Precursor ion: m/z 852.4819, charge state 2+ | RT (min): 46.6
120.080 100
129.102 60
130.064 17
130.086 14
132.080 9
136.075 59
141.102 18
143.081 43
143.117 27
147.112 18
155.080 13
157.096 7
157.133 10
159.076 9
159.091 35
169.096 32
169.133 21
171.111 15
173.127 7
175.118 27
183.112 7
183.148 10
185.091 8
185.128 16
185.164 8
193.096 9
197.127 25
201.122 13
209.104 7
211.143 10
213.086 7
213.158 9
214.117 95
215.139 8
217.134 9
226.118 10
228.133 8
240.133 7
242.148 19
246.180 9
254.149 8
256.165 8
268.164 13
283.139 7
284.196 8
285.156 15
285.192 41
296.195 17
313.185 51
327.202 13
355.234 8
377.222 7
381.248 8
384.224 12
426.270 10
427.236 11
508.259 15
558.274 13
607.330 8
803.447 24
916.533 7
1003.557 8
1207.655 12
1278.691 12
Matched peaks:
y1 147.11
y2 246.18
y3 377.22
y4 508.26
y5 607.33
y7 803.45
y8 916.53
y9 1003.56
y11 1207.66
y12 1278.69
b2 143.08
b3 214.12
b4 313.19
b5 426.27
y1-H2O 129.10
y1-NH3 130.09
a4 285.19
internal AAV 242.15
internal AVI 284.20
internal PVV 296.20
internal AAVI 355.23
internal PVVM 427.24
internal PVVMM 558.27
imm. F 120.08
First choice: AAAVIAGFSLPVVMMVK (0.99)
Chemical formula: C79H134N18O19S2
Precursor error: -1.3 ppm
Bond coverage: 13 of 16
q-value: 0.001
Observed mass: 1702.949 Da
Order taken from the database: G7-F8, P11-V12

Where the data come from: Conditions of this sample: organism: polyphosphate accumulating organism enrichment (Ca. Accumulibacter, Dechloromonas); material: extracellular polymeric substances of enrichment biomass; treatment: 13C-acetate labelling; medium: mineral medium with acetate and yeast extract; setting: anaerobic-aerobic sequencing batch reactor, end of aerobic phase; extract: alkaline EPS extraction (0.1 M NaOH, 80 °C). The peptides come from proteins digested with trypsin. Recorded with HCD fragmentation (instrument: Q Exactive).